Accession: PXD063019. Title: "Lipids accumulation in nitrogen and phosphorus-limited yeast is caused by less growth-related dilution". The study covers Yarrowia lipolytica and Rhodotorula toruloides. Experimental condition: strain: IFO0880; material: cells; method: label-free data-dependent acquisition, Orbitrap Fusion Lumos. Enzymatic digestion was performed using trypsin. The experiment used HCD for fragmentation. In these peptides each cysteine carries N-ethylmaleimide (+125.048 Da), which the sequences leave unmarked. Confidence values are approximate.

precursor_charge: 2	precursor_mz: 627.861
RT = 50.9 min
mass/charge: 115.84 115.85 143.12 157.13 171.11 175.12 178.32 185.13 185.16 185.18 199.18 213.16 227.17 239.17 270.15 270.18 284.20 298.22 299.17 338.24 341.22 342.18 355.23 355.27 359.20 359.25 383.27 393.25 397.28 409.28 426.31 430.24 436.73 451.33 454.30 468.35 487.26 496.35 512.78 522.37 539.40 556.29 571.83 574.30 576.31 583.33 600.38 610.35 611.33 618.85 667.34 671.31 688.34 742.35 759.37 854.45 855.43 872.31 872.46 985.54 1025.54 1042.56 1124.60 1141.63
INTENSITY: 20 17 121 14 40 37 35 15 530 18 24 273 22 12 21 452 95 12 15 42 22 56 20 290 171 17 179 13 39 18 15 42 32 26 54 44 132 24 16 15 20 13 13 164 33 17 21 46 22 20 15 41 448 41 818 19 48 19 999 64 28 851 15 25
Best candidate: LVGILANSGAPSR (prob. 99%)
Calculated mass: 1253.7092 Da
Intensity explained: 91%
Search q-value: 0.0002
Precursor neutral mass: 1253.707 Da
Order taken from the database: P11-S12
Ion assignments: 175.12 y1 | 359.20 y3 | 430.24 y4 | 487.26 y5 | 574.30 y6 | 688.34 y7 | 759.37 y8 | 872.46 y9 | 436.73 y9 2+ | 985.54 y10 | 1042.56 y11 | 1141.63 y12 | 213.16 b2 | 270.18 b3 | 383.27 b4 | 496.35 b5 | 342.18 y3-NH3 | 556.29 y6-H2O | 671.31 y7-NH3 | 742.35 y8-NH3 | 854.45 y9-H2O | 855.43 y9-NH3 | 1025.54 y11-NH3 | 512.78 y11-H2O 2+ | 1124.60 y12-NH3 | 185.16 a2 | 355.27 a4 | 468.35 a5 | 618.85 precursor-H2O 2+ | 143.12 internal GI-CO | 157.13 internal LA-CO | 171.11 internal GI | 185.13 internal LA | 199.18 internal IL-CO | 227.17 internal IL | 284.20 internal GIL | 299.17 internal LAN | 355.23 internal GILA